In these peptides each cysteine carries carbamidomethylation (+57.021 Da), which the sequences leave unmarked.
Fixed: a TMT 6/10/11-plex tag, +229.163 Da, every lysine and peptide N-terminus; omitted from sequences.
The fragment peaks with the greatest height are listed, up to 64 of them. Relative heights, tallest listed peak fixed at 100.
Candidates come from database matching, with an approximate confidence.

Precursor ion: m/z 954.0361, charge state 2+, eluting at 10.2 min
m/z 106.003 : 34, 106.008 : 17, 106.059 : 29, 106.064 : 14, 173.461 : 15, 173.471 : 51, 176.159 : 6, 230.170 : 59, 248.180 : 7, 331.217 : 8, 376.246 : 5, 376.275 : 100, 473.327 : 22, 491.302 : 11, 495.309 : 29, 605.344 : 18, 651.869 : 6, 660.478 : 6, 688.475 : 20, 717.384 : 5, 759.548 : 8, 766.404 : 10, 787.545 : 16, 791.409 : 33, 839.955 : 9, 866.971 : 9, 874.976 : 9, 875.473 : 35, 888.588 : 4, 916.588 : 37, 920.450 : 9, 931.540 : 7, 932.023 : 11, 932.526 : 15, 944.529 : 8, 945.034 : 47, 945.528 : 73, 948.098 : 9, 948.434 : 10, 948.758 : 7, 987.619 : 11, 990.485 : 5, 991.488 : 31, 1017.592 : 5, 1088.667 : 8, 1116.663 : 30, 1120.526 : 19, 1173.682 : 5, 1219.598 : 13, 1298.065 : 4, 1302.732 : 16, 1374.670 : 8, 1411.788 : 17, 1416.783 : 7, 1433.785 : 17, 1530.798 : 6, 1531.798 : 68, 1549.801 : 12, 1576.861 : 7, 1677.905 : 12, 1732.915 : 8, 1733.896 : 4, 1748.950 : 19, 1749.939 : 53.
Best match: TKVEAEGENDK
Confidence: 0.99
PTMs: only the fixed ones
Formula: C73[13C]12H142N17[15N]3O28
Error: -2.1 ppm
Matched intensity: 56%
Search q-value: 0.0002
Protein: Heat shock protein hsp90-like protein (CTHT_0068330, G0SH15)
Position in protein: 628-638
Organism: Chaetomium thermophilum
Observed mass: 1906.058 Da
Stretches of unproven order: none
Labelled peaks: 376.275 y1; 491.302 y2; 605.344 y3; 791.409 y5; 920.450 y6; 991.488 y7; 1120.526 y8; 1219.598 y9; 1576.861 y10; 331.217 b1; 688.475 b2; 787.545 b3; 916.588 b4; 987.619 b5; 1116.663 b6; 1173.682 b7; 1302.732 b8; 651.869 b8²⁺; 1416.783 b9; 1531.798 b10; 766.404 b10²⁺; 660.478 a2; 759.548 a3; 888.588 a4; 1088.667 a6; 945.034 p-H2O²⁺; 945.528 p-NH3²⁺; 230.170 tag ion

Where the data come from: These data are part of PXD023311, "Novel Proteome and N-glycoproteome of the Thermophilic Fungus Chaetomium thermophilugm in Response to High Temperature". Source organism: Thermochaetoides thermophila. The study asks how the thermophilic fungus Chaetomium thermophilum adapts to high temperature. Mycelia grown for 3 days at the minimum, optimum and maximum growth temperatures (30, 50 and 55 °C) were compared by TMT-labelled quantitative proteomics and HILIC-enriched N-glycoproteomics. Conditions of this sample: strain: CGMCC 3.17990; material: mycelium; medium: CCM medium; time: 3 days growth; temperature: 30, 50 and 55 °C mixed in one TMT set; fraction: 3. The peptides result from digestion with trypsin. The peptide ions were fragmented by HCD; the mass spectrometer was Q Exactive Plus.